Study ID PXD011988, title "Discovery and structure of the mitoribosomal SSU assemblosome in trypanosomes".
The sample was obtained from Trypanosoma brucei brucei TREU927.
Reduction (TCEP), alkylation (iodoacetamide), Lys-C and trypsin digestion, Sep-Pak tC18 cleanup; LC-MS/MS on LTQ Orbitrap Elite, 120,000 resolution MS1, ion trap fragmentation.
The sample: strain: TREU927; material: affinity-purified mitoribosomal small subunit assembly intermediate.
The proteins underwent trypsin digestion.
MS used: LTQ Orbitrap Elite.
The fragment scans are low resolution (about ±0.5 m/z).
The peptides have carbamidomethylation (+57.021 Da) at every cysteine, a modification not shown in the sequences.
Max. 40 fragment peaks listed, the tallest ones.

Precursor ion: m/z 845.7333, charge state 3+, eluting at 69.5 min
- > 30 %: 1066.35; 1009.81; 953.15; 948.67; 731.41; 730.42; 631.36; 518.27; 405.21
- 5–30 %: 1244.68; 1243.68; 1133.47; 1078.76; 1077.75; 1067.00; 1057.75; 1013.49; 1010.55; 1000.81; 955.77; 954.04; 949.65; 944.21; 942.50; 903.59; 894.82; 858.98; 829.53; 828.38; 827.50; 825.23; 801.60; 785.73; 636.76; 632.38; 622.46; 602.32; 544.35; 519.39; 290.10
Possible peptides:
  EETNKPLEDSEWEFAVLLDDR: 99%
Modified residues: none | Formula: C111H167N27O41 | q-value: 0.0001 | Protein's organism: Trypanosoma brucei | Neutral mass: 2534.178 Da | Order taken from the database: E1-K5, P6-E11, W12-E13, D20-R21
Peak labels: 730.42 y6, 631.36 y5, 518.27 y4, 953.15 b16²⁺, 1009.81 b17²⁺, 731.41 y6 13C, 948.67 y8, 405.21 y3, 1066.35 b18²⁺, 801.60 y7, 290.10 y2, 949.65 y8 13C, 903.59 b15²⁺, 519.39 y4 13C, 636.76 b11²⁺, 602.32 b5, 858.98 b14-H2O²⁺